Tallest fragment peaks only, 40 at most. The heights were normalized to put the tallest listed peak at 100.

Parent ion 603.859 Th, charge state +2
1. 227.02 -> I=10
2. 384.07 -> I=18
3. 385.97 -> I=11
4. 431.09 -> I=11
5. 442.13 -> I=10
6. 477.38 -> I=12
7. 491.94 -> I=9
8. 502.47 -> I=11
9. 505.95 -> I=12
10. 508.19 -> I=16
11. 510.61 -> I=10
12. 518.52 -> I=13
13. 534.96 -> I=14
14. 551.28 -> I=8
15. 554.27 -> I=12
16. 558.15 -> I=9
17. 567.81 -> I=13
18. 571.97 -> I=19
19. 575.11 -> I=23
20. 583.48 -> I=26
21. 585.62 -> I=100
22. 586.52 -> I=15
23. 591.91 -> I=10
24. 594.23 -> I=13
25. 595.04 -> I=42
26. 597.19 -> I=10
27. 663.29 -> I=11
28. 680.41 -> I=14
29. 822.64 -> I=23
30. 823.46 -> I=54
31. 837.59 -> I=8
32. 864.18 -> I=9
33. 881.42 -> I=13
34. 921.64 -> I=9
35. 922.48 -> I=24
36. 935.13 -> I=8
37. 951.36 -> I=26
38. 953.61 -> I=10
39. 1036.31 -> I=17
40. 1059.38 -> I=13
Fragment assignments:
  823.46 y7
  922.48 y8
  554.27 y10^2+
  384.07 b4
  881.42 b9
  595.04 parent-H2O^2+
Proposed peptide: VANVSLLALYK(ox) (0.99)
Mods: oxidation on K11 | Molecular formula: C56H95N13O16 | Monoisotopic mass: 1205.7020 Da | Backbone bonds with an ion: 4 of 10 | From protein: Small ribosomal subunit protein uS12 (RPS23, P62266) | Species: Homo sapiens | Measured neutral mass: 1205.703 Da

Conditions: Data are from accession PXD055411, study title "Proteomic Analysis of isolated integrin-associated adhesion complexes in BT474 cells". Species: Homo sapiens. Conditions of this sample: strain: BT474; material: isolated integrin-associated adhesion complexes. The instrument used was LTQ FT. Fragment m/z values are accurate only to about 0.5.